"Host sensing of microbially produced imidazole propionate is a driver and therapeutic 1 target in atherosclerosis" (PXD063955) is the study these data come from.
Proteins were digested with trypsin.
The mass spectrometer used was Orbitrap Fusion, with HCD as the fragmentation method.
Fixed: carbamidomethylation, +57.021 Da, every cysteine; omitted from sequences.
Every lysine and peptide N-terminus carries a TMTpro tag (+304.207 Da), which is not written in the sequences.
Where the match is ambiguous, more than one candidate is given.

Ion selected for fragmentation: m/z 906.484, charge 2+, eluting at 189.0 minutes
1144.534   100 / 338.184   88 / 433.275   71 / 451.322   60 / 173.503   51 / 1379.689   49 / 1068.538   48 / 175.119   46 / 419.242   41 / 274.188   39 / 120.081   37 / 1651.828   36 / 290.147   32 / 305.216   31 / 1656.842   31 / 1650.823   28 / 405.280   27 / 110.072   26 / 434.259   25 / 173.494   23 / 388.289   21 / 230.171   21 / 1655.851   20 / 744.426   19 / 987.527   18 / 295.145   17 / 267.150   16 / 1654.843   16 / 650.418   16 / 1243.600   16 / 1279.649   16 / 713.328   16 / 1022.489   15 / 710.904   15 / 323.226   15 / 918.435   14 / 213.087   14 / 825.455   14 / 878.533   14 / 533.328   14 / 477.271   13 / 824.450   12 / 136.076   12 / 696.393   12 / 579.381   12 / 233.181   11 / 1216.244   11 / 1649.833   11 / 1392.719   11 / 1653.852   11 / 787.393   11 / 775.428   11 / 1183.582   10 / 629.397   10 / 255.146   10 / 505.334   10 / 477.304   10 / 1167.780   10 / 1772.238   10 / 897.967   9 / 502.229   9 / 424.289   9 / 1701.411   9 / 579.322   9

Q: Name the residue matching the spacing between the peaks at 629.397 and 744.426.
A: The peaks are 115.029 apart, matching aspartate (D) with residue mass 115.027.

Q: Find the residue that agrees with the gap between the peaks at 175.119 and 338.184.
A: The residue matching the gap of 163.065 is tyrosine (Y), residue mass 163.063.

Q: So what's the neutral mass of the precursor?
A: The value is 1810.953 Da, the product of (m/z − 1.00728) and 2.

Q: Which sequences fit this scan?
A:
#1 QPVDLLEYPDYR (highly likely)

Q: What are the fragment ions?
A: 175.119 y1 +R, 338.184 y2 +Y, 713.328 y5 +YPD, 1068.538 y8 +LLE, 1379.689 y11 +PVD, 433.275 b1 +Q, 629.397 b3 +PV, 744.426 b4 +D, 405.280 a1, 897.967 parent-NH3++, 136.076 imm Y, 305.216 intact tag
Further peaks fit a co-eluting peptide: EVYQPGSVLDFPR [z=2] - 419.242 y3, 533.328 b2, 696.393 b3, 824.450 b4, 987.527 y9